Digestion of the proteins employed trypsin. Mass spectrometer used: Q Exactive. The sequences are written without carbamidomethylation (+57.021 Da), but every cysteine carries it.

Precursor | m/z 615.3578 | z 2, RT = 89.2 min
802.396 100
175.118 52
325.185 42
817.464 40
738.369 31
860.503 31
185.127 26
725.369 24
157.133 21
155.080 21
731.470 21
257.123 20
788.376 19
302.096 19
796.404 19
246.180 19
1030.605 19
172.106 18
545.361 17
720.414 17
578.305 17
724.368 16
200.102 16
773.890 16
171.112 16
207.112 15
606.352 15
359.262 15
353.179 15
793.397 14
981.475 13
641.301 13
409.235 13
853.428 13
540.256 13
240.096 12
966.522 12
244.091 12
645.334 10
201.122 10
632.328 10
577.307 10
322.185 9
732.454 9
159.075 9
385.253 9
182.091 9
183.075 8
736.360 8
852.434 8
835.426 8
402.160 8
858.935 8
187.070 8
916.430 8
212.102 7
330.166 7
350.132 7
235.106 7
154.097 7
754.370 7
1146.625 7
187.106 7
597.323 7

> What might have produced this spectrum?
#1 QAGIESVSVLVK, 0.99

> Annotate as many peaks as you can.
y2 (246.180) | y3 (359.262) | y5 (545.361) | y8 (860.503) | y10 (1030.605) | b2 (200.102) | b3 (257.123) | b2-18 (182.091) | b2-17 (183.075) | b3-17 (240.096) | b4-17 (353.179) | b8-18 (754.370) | b9-18 (853.428) | b10-18 (966.522) | a2 (172.106) | precursor-18^2+ (606.352) | IES internal (330.166)

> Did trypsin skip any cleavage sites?
It has none.